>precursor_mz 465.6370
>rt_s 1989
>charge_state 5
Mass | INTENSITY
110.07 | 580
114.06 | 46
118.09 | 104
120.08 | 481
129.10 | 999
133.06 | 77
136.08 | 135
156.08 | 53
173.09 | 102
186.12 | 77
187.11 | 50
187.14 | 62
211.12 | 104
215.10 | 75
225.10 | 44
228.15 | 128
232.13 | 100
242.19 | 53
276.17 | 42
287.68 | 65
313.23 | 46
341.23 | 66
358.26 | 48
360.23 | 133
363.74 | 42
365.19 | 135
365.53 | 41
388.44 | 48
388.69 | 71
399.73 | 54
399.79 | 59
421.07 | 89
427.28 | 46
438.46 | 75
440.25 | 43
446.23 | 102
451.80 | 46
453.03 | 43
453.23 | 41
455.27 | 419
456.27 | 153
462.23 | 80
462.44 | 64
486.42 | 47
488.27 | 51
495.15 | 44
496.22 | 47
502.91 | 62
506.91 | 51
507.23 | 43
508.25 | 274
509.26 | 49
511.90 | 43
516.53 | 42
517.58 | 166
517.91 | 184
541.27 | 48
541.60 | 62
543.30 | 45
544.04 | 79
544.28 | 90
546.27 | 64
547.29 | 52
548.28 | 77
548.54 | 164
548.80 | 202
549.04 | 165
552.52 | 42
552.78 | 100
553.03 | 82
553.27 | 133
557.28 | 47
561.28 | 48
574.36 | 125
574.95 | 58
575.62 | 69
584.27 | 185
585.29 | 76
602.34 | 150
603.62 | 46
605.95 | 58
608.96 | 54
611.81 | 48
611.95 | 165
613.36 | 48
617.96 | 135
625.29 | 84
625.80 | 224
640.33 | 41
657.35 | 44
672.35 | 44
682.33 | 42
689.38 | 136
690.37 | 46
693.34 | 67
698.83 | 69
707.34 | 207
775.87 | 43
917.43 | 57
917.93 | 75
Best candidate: ARLNFSHGTHEYHAETIKNV (very high, 99%)
Modifications: none | Molecular formula: C102H154N32O31 | Theoretical neutral mass: 2323.1458 Da | Share of listed intensity explained: 46% | Backbone bonds with an ion: 14 of 19 | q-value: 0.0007 | Organism: Homo sapiens | Neutral mass: 2323.149 Da
Marked peaks:
- 110.07: H immonium
- 118.09: y1+
- 120.08: F immonium
- 136.08: Y immonium
- 211.12: b2-NH3+
- 215.10: y2-NH3+
- 225.10: internal SH
- 228.15: b2+
- 232.13: y2+
- 242.19: internal IK
- 287.68: y5++
- 313.23: a3+
- 341.23: b3+
- 360.23: y3+
- 427.28: a4+
- 455.27: b4+
- 462.23: parent-NH3^5
- 462.44: parent-NH3^5 isotope
- 517.58: b13+++
- 517.91: b13+++ isotope
- 552.78: b10-NH3++
- 561.28: b10++
- 574.36: y5+
- 574.95: y15+++
- 584.27: b15+++
- 602.34: b5+
- 617.96: b16+++
- 625.80: b11++
- 672.35: b6-NH3+
- 689.38: b6+
- 698.83: b12-NH3++
- 707.34: b12++
- 775.87: b13++
- 917.43: b16-H2O++
- 917.93: b16-H2O++ isotope

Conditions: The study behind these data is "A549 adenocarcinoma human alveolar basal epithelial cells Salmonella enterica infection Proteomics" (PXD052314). Species listed for the study: Escherichia coli and Homo sapiens. Conditions of this sample: strain: A549; material: cells. Digestion: none; peptides measured without protease treatment. Note that the data were acquired on Orbitrap Exploris 480 with HCD fragmentation.